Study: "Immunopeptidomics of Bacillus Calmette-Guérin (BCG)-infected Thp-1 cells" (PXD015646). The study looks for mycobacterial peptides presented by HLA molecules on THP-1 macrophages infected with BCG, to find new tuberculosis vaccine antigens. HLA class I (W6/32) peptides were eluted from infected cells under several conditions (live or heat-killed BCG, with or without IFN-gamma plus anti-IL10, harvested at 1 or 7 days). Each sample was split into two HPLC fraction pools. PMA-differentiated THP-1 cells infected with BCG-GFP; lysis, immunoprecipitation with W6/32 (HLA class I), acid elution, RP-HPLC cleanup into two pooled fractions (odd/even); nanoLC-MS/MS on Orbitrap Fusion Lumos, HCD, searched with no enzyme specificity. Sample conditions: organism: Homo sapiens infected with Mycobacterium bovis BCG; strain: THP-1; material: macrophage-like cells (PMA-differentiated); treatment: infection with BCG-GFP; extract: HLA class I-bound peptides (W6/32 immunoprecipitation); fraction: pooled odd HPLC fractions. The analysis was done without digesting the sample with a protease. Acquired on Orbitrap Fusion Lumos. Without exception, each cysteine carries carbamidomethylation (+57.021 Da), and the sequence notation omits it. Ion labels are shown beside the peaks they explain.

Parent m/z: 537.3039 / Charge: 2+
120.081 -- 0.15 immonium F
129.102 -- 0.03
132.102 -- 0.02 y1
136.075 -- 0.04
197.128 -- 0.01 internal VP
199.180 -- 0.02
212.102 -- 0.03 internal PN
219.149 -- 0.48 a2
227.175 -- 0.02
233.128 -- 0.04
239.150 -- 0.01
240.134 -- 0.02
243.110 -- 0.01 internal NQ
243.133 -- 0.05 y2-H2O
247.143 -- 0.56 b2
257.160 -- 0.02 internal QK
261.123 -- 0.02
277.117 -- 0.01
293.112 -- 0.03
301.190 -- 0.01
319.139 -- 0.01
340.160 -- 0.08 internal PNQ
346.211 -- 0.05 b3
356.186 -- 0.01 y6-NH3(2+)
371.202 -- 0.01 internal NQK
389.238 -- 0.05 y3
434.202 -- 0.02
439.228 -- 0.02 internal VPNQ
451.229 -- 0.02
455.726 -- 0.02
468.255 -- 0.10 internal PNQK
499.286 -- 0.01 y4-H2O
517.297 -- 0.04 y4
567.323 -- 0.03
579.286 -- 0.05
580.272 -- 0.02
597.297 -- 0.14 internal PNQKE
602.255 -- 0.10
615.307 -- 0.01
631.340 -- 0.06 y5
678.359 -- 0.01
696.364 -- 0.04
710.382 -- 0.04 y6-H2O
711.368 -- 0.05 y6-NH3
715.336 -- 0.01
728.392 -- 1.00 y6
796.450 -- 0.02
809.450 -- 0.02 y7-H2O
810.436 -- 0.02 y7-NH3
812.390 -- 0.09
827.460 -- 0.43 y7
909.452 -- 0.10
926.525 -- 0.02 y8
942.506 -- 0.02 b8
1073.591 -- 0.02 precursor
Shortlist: {"FVVPNQKEL": "99%"}
Modified residues: none
Chemical formula: C50H80N12O14
Error: +1.4 ppm
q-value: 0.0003
From protein: Fatty acid CoA ligase Acsl3 (ACSL3, O95573)
Order taken from the database: K7-E8